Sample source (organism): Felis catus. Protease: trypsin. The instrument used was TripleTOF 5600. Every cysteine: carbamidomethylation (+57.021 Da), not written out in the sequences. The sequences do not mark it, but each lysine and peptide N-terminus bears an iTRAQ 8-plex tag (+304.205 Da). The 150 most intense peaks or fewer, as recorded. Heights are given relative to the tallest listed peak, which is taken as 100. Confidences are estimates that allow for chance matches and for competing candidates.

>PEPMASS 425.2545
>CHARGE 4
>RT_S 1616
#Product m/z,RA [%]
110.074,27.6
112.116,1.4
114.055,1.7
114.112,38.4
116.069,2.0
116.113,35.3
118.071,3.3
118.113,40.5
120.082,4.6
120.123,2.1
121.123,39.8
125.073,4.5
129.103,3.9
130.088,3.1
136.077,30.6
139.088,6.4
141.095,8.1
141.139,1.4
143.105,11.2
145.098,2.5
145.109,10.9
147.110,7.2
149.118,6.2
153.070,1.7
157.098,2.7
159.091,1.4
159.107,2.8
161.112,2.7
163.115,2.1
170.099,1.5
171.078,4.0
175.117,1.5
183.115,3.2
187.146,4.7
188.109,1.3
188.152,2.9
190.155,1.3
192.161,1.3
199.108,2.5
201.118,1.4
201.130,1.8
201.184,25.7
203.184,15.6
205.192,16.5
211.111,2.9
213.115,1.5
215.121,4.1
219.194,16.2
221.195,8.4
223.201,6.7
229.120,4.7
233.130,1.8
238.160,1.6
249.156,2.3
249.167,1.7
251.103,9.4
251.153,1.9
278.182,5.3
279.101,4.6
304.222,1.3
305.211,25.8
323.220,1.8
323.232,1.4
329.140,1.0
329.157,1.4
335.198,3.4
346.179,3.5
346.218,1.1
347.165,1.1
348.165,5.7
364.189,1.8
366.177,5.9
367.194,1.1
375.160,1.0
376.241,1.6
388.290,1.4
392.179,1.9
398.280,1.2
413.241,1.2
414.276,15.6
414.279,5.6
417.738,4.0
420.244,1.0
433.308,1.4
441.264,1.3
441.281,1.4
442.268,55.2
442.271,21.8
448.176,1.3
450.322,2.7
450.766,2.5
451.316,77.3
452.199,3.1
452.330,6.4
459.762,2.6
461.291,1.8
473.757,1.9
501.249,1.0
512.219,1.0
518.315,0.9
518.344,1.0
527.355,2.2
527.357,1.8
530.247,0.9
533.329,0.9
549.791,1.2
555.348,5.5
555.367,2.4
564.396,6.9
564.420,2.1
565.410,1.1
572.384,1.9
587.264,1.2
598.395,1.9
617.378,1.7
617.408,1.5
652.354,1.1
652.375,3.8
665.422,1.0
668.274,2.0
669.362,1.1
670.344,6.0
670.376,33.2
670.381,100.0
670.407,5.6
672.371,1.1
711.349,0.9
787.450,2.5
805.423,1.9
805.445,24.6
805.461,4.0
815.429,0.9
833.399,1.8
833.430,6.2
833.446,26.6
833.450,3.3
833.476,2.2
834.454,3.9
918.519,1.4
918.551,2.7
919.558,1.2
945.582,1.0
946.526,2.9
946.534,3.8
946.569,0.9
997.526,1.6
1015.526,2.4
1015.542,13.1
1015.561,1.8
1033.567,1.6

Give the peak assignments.
y1 +K 451.316; y2 +L 564.396; b1 +H 442.271; b2 +L 555.348; b2^2 278.182; b3 +D 670.381; b4 +Y 833.446; b5 +L 946.526; b6 +S 1033.567; y1-H2O 433.308; b3-H2O 652.375; b4-H2O 815.429; b6-H2O 1015.561; a1 414.276; a2 527.357; a4 805.445; YLS internal 364.189; LDY internal 392.179; immonium H 110.074; immonium Y 136.077; intact tag 305.211; tag reporter 114.112; tag reporter 116.113; tag reporter 118.113; tag reporter 120.123; b4 13C 834.454

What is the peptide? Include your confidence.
{"HLDYLSTLK": "very high, 99%"}

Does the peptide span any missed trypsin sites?
Zero missed sites.